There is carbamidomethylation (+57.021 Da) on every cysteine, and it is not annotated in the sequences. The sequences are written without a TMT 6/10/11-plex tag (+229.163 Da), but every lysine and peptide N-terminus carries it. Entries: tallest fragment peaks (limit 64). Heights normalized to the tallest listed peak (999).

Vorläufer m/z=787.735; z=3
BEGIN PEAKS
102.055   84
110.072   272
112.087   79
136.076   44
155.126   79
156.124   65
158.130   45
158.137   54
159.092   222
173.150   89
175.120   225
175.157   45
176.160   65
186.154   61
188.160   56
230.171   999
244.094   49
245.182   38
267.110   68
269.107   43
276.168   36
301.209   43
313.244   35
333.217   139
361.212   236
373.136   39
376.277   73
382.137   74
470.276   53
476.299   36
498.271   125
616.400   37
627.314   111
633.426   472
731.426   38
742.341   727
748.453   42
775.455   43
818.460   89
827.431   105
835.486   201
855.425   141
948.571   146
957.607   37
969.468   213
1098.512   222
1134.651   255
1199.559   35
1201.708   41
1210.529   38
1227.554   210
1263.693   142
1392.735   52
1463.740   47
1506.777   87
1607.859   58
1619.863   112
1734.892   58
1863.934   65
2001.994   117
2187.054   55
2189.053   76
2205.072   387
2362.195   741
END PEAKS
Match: MHEDINEEWISDKTR [0.99]
Modifications: only the fixed ones
Formula: C96[13C]8H163N25[15N]2O33S
Monoisotopic mass: 2360.1836 Da
Matched intensity: 72%
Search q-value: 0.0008
Organism: Homo sapiens
Observed mass: 2360.183 Da
Stretches of unproven order: none
Fragment assignments: 175.120 is y1 | 276.168 is y2 | 633.426 is y3 | 748.453 is y4 | 835.486 is y5 | 948.571 is y6 | 1134.651 is y7 | 1263.693 is y8 | 1392.735 is y9 | 1506.777 is y10 | 1619.863 is y11 | 1734.892 is y12 | 1863.934 is y13 | 361.212 is b1 | 498.271 is b2 | 627.314 is b3 | 742.341 is b4 | 855.425 is b5 | 969.468 is b6 | 1098.512 is b7 | 1227.554 is b8 | 616.400 is y3-NH3 | 731.426 is y4-NH3 | 818.460 is y5-NH3 | 1210.529 is b8-NH3 | 333.217 is a1 | 470.276 is a2 | 827.431 is a5 | 1199.559 is a8 | 244.094 is NE internal | 267.110 is HE internal | 373.136 is NEE internal | 382.137 is HED internal | 102.055 is E immonium | 110.072 is H immonium | 112.087 is R-NH3 immonium | 159.092 is W immonium | 230.171 is whole tag

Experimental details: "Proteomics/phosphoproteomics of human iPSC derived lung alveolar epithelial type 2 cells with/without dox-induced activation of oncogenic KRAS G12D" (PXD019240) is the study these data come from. In terms of species, the sample is from Homo sapiens. Human iPSC-derived alveolar epithelial type 2 cells (iAEC2s) engineered with a doxycycline-inducible oncogenic KRAS G12D cassette were used to model the earliest events of lung adenocarcinoma initiation. Dox-exposed and vehicle-exposed cells were compared by TMT-labelled deep proteomics and phosphoproteomics; all eight samples were pooled in one TMT set, so every run holds both conditions. The sample: strain: iPSC line with NKX2-1 GFP and SFTPC tdTomato reporters; material: iPSC-derived alveolar epithelial type 2 cells; genotype: doxycycline-inducible KRAS G12D in AAVS1; extract: whole proteome; tmt mix: doxycycline vs vehicle. For digestion, trypsin was used. The instrument was Q Exactive HF-X. The software merged each recognised isotope cluster into one peak at charge 1.